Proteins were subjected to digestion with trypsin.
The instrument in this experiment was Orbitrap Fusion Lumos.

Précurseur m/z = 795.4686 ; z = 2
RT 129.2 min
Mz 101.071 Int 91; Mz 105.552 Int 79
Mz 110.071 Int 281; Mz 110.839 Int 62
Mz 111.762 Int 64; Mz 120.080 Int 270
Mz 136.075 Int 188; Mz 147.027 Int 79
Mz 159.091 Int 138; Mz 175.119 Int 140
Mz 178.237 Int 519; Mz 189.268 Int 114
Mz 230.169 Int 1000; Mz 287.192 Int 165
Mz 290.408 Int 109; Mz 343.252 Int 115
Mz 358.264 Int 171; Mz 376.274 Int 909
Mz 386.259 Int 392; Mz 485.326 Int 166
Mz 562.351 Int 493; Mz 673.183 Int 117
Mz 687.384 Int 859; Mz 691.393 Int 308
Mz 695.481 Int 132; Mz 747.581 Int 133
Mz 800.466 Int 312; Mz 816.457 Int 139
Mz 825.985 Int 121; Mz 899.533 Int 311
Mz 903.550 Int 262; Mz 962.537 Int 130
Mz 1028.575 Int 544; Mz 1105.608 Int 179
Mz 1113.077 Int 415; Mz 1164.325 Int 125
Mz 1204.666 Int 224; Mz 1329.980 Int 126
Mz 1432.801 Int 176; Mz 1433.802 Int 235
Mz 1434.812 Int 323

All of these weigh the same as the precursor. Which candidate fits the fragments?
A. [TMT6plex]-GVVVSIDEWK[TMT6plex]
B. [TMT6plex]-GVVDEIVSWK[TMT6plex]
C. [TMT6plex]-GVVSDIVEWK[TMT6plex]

[TMT6plex]-GVVSDIVEWK[TMT6plex], labeled C. Matches (b and y ions) = 10 for A, 8 for B and 13 for C.

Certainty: 99%
Assignments: [(159.091, "imm. W"), (230.169, "tag ion"), (287.192, "b1"), (358.264, "a2"), (376.274, "y1"), (386.259, "b2"), (485.326, "b3"), (562.351, "y2"), (687.384, "b5"), (691.393, "y3"), (800.466, "b6"), (899.533, "b7"), (903.550, "y5"), (1028.575, "b8"), (1105.608, "y7"), (1204.666, "y8")]